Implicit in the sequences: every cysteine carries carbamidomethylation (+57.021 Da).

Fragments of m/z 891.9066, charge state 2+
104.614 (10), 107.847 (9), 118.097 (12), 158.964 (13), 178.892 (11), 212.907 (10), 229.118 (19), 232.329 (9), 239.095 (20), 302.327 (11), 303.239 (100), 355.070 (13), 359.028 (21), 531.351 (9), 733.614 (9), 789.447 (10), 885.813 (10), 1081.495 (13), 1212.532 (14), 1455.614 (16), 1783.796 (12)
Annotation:
* 1081.495 = y9
* 1212.532 = y10
* 1455.614 = y12
* 229.118 = b2
Proposed peptide: DLVNEMADEMAEIFR
ID confidence: 90%
Mods: none; Molecular formula: C75H119N19O27S2; Precursor error: +1.2 ppm; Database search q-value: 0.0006

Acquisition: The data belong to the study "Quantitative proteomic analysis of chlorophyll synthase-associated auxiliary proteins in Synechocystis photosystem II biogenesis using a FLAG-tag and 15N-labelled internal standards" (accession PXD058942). Taxonomy: Synechocystis sp. PCC 6803. Thylakoid membranes solubilized with dodecyl-maltoside and glycol-diosgenin; anti-FLAG immunoaffinity purification of FLAG-ChlG; eluate spiked with 15N-labelled concatenated peptide standard; Lys-C/trypsin digestion; LC-MS/MS on Q Exactive HF. Protease used: trypsin. Run on Q Exactive HF.